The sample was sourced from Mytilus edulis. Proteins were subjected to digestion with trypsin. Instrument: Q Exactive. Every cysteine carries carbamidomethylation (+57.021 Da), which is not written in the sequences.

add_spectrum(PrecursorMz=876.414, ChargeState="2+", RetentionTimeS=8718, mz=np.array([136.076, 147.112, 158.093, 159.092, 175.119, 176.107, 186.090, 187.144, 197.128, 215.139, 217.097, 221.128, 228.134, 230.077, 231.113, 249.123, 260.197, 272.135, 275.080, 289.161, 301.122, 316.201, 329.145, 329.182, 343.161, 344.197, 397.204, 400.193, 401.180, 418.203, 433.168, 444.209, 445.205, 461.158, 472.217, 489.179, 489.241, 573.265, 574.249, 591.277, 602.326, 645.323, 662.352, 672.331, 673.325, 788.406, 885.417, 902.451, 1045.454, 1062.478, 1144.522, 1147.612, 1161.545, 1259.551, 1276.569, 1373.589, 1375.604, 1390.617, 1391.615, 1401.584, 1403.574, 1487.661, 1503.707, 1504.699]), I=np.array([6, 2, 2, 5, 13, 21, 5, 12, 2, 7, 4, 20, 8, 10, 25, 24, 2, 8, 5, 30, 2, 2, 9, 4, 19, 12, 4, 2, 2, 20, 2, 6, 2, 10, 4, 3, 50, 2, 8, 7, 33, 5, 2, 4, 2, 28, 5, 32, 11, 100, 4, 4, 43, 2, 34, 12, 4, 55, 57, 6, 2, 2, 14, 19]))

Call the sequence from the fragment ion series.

With m/z 876.414 and charge 2+, the precursor has a neutral mass of 1750.813 Da.

Here is the y series, read from the C-terminus and starting from water plus a proton (19.018):
y1 175.119: +156.101 = R
y2 289.161: +114.042 = N
y3 418.203: +129.042 = E
y4 489.241: +71.038 = A
y5 602.326: +113.085 = L/I
y6 788.406: +186.080 = W
y7 902.451: +114.045 = N
y8 1062.478: +160.027 = C(+57.02)
y9 1161.545: +99.067 = V
y10 1276.569: +115.024 = D
y11 1390.617: +114.048 = N
y12 1503.707: +113.090 = L/I
Gap from the last y ion to MH+: 248.11 = maybe F + T; order not shown

b ions read from the N-terminal end; the starting point is a proton (1.007):
b2 249.123: +248.116 = maybe F + T; order not shown
b? 591.277: +342.154 = residues not identified by this step

Partial sequence: [248.116]LNDVCNWLAENR. L = Leu or Ile.

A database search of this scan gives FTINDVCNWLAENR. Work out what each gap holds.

FT accounts for the 248.116 gap (calc. 248.116).
The whole peptide comes to 1750.810 Da, against 1750.813 measured.

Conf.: 0.99
Annotated peaks: {"y8": 1062.478, "y11 iso1": 1391.615, "y11": 1390.617, "y4": 489.241, "y9": 1161.545, "y10": 1276.569, "y5": 602.326, "y7": 902.451, "y2": 289.161, "y6": 788.406, "b2-H2O": 231.113, "b2": 249.123, "a2": 221.128, "y3": 418.203, "y12 iso1": 1504.699, "int IND": 343.161, "y12": 1503.707, "y1": 175.119, "b3-H2O": 344.197, "y11-NH3": 1373.589, "int TI-CO": 187.144, "y8-NH3": 1045.454, "int ND": 230.077, "int CNW": 461.158, "int NDV": 329.145, "b5-NH3": 574.249, "y2-NH3": 272.135, "int IN": 228.134, "b5": 591.277, "int TI": 215.139, "int TIND": 444.209, "imm(W)": 159.092, "int CN": 275.080, "y7-NH3": 885.417, "int TIN": 329.182, "y9-NH3": 1144.522, "y4-NH3": 472.217, "b6-H2O": 672.331, "int NDVC": 489.179, "b5-H2O": 573.265, "y10-NH3": 1259.551, "b6-NH3": 673.325, "int TI-H2O": 197.128, "y3-H2O": 400.193, "y3-NH3": 401.180, "y1-NH3": 158.093}